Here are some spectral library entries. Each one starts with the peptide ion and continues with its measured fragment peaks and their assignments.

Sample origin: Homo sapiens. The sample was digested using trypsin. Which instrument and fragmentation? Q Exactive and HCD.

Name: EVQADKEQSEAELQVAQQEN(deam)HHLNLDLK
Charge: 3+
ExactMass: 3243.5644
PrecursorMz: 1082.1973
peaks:
226.119   0.203, 228.135   0.293 = int. VQ, 229.119   0.202 = b2, 242.150   0.238 = int. LQ, 251.151   0.089 = int. HL, 260.197   1.000 = y2,
275.125   0.091 = int. HH, 297.121   0.146, 299.172   0.092 = int. VQA, 315.130   0.320 = int. QAD, 339.167   0.915 = b3-H2O, 357.177   0.435 = b3,
375.224   0.329 = y3, 410.204   0.196 = b4-H2O, 448.334   0.088, 488.307   0.096 = y4, 502.250   0.088 = int. HHLN, 543.243   0.198 = b5,
593.301   0.182, 602.350   0.374 = y5, 672.799   0.193 = b12++, 673.308   0.240, 715.438   0.426 = y6, 716.432   0.156,
770.331   0.090, 782.365   0.245 = b7-H2O, 800.383   0.285 = b7, 845.390   0.092, 852.490   0.499 = y7, 928.437   0.244 = b8,
988.438   0.095, 989.570   0.383 = y8, 1076.523   0.364 = parent-NH3+++, 1084.495   0.193, 1086.519   0.172, 1105.581   0.159,
1159.558   0.160, 1197.528   0.093 = b11-H2O, 1212.544   0.089, 1214.566   0.271, 1215.586   0.348, 1230.551   0.156,
1233.624   0.210 = y10, 1279.118   0.181 = y22-NH3++, 1287.636   0.092 = y22++, 1288.129   0.165 = y22++ iso1, 1301.595   0.205, 1308.593   0.167,
1326.606   0.254 = b12-H2O, 1327.578   0.097 = b12-NH3, 1344.621   0.401, 1345.608   0.296, 1400.684   0.229 = y24-NH3++, 1445.205   0.095,
1457.665   0.193 = b13, 1458.667   0.224 = b13 iso1, 1471.737   0.145 = y12-H2O, 1473.711   0.155, 1489.724   0.092 = y12, 1560.796   0.569 = y13,
1561.761   0.362, 1659.869   0.295 = y14, 1660.851   0.206, 1771.867   0.098
//
Estimated confidence: 95%